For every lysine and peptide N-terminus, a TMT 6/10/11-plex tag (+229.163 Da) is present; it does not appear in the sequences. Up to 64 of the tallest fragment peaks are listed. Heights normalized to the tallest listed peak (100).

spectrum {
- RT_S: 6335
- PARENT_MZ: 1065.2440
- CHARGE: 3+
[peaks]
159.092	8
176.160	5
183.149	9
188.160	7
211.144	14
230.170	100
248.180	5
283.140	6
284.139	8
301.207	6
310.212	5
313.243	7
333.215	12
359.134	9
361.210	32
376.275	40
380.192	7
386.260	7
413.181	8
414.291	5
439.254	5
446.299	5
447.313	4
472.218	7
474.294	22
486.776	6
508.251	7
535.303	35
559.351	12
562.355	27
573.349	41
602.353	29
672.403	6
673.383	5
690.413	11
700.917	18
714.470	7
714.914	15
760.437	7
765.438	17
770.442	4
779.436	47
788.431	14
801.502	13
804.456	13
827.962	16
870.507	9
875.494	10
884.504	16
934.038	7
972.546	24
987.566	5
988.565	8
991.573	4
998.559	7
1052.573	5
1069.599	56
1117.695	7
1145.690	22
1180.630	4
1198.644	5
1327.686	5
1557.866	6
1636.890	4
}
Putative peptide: MIQWKPWEPLVEEPPANQWK
Estimated probability: 99%
PTMs: only the fixed ones
Error: -9.4 ppm
Species: Equus caballus
Observed mass: 3192.710 Da
Fragment matches: intact tag 230.170, y_7 1069.599, b_8^2 779.436, b_5^2 573.349, y_1 376.275, y_7^2 535.303, b_1 361.210, b_3 602.353, y_2 562.355, y_6 972.546, b_5 1145.690, b_2 474.294, b_9^2 827.962, b_10^2 884.504, b_7^2 714.914, internal PL 211.144, b_4 788.431, y_4 804.456, a_1 333.215, y_3 690.413, y_5 875.494, internal PL-CO 183.149, Imm-W 159.092, internal PWE 413.181, internal PW 284.139, b_12^2 998.559, internal PPAN 380.192, a_5 1117.695, b_11^2 934.038, internal PPANQ 508.251, a_4 760.437, b_8 1557.866, y_6^2 486.776, internal PAN 283.140, y_3-H2O 672.403, y_8 1198.644, y_7-NH3 1052.573, internal PLV 310.212, a_2 446.299, y_3-NH3 673.383, y_9 1327.686, internal EPLV 439.254, internal KPWE 770.442, y_8-H2O 1180.630, y_12 1636.890

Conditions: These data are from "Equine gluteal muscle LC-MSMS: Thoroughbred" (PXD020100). Origin (species): Equus caballus. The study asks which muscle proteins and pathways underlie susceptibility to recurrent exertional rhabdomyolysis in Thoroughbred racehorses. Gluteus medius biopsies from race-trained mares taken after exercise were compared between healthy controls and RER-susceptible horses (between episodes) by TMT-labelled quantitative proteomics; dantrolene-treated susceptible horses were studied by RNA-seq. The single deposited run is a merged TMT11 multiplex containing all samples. Protease for the digest: trypsin. Acquisition instrument: Q Exactive HF.